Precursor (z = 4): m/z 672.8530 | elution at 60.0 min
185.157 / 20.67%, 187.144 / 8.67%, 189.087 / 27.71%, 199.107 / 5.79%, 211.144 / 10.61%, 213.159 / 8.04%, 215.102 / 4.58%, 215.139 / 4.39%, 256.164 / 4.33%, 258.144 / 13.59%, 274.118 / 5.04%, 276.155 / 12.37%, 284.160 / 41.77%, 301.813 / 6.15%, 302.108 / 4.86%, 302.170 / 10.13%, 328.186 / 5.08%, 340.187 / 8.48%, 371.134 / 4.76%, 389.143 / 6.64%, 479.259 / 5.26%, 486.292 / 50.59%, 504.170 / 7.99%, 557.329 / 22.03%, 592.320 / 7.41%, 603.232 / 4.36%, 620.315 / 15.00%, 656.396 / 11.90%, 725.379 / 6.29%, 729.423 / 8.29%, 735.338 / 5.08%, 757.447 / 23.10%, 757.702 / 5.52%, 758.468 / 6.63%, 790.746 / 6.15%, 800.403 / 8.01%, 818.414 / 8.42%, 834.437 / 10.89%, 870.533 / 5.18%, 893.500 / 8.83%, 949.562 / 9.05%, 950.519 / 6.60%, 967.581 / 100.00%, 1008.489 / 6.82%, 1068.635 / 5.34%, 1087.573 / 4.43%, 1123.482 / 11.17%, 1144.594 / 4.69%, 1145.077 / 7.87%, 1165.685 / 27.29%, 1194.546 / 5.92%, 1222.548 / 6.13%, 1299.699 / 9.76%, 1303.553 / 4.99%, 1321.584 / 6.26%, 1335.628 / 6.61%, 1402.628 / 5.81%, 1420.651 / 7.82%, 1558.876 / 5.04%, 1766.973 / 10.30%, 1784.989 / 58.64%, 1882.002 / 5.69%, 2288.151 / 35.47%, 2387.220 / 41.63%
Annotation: 276.155: y2 +EK, 486.292: y4 +PI, 557.329: y5 +A, 656.396: y6 +V, 757.447: y7 +T, 870.533: y8 +L, 967.581: y9 +P, 1068.635: y10 +T, 1165.685: y11 +P, 1558.876: y14 +KQH, 1784.989: y16 +PE, 950.519: y17^2 +D, 2288.151: y20 +DSW, 1144.594: y20^2, 2387.220: y21 +V, 189.087: b2 +ST, 302.170: b3 +L, 258.144: y2-H2O, 949.562: y9-H2O, 1766.973: y16-H2O, 1882.002: y17-H2O, 284.160: b3-H2O, 1008.489: b18-NH3^2, 187.144: TL-CO internal, 199.107: PT internal, 211.144: PL internal, 213.159: LV internal, 215.102: VD internal, 215.139: TL internal, 274.118: SW internal, 328.186: LVD internal, 340.187: PIE internal, 371.134: DSW-H2O internal, 389.143: DSW internal, 504.170: DSWD internal, 620.315: PEKQH internal
Candidates, best first:
  STLVDSWDPEKQHPTPLTVAPIEK, probability 99%
Modifications: none
Chemical formula: C121H190N30O39
Monoisotopic mass: 2687.3806 Da
Mass error: +0.8 ppm
Organism: Sordaria macrospora
Order not shown by the fragments: S1-T2, D5-W7, P9-E10, K11-H13, P21-I22, E23-K24

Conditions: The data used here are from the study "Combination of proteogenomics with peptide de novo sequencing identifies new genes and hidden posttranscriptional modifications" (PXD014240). Source organism: Sordaria macrospora. Sample conditions: strain: R19027 (wild type); genotype: wild type; genome: PRJNA391581; material: mycelium; time: 7 days; medium: BMM liquid medium; method: trypsin digestion, pH 8. Proteolysis: trypsin.